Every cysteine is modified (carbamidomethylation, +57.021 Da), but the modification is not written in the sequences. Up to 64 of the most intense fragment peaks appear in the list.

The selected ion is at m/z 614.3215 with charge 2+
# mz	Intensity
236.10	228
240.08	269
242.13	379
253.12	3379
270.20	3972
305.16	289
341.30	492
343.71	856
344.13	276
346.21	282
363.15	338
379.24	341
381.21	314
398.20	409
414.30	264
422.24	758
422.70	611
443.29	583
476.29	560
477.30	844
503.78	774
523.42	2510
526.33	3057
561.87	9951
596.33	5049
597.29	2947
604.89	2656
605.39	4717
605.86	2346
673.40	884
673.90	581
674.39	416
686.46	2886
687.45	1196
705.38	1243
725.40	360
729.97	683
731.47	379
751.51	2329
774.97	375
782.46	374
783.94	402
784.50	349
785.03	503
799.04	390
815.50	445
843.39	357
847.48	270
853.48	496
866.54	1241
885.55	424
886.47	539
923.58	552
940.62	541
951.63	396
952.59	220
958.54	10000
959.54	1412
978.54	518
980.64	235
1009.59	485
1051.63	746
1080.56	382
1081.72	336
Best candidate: LRPGVLDDGQAS [near certain, 99%]
PTMs: none
Elemental formula: C51H86N16O19
Calculated mass: 1226.6255 Da
Mass error: +2.4 ppm
Matched intensity: 52%
Bonds covered: 7 of 11
Protein's organism: Acidithiobacillus caldus
Order not shown by the fragments: L1-R2, P3-V5, L6-D7
Peak assignments:
* 958.54 = y10
* 561.87 = b11^2+
* 605.39 = p-H2O^2+
* 270.20 = b2
* 526.33 = b10^2+
* 523.42 = b5
* 751.51 = b7
* 959.54 = y10 iso1
* 705.38 = y7
* 866.54 = b8
* 477.30 = y5
* 1051.63 = b10
* 923.58 = b9
* 843.39 = y9-H2O
* 305.16 = y3

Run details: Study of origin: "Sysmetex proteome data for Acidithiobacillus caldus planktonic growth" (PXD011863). Sample source (organism): Acidithiobacillus caldus. The sample: material: planktonic cells. Peptides were produced with trypsin as the protease. Acquisition instrument: LTQ Orbitrap Elite. Expect fragment mass errors of up to 0.5 m/z.